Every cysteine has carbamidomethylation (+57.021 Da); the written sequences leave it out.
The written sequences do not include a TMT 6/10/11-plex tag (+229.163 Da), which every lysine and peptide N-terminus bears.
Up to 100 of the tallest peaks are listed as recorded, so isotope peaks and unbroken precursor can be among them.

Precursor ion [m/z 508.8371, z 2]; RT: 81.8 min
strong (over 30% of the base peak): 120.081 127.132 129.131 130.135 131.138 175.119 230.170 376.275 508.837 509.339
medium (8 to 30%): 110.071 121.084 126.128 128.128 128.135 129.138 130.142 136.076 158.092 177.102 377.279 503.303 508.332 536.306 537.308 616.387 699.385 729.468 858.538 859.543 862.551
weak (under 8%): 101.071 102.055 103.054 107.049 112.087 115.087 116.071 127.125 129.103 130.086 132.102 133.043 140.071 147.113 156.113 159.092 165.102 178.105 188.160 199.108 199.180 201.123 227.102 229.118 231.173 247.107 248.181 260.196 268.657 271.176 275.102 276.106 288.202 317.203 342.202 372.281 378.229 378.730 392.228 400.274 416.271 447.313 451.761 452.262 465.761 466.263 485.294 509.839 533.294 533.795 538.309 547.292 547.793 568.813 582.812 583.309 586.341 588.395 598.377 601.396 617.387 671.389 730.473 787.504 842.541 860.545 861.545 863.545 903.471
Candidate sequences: {"SVSLLLR": "98%"}
Modified residues: only the fixed ones; Elemental formula: C43[13C]4H86N11[15N]O12; Bond coverage: 6 of 6; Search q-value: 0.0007; Organism: Canis lupus; Specificity: one end was not made by the enzyme
Assigned peaks: y1 175.12 | y2 288.20 | y5 601.40 | b1 317.20 | b2 416.27 | b3 503.30 | b4 616.39 | b5 729.47 | b6 842.54 | y1-NH3 158.09 | y2-NH3 271.18 | b3-H2O 485.29 | b4-H2O 598.38 | a4 588.40 | precursor^2+ 508.84 | immonium R-NH3 112.09 | whole tag 230.17 | tag reporter 126.13 | tag reporter 127.13 | tag reporter 127.13 | tag reporter 128.13 | tag reporter 128.14 | tag reporter 129.13 | tag reporter 129.14 | tag reporter 130.14 | tag reporter 130.14 | tag reporter 131.14 | whole tag 13C 231.17 | precursor^2+ 13C 509.34 | precursor^2+ 13C2 509.84 | b4 13C 617.39 | b5 13C 730.47

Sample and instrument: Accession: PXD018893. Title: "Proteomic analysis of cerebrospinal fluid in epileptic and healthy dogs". Species: Canis lupus familiaris. CSF proteins (35 µg) reduced, alkylated, acetone-precipitated, trypsin-digested, TMT sixplex labelled with pooled internal standard; nanoLC on 50 cm PepMap C18, 120 min gradient, Q Exactive Plus positive mode DDA Top8 with HCD. Conditions of this sample: material: cerebrospinal fluid. Digestion of the proteins employed trypsin. The spectra were recorded on Q Exactive Plus.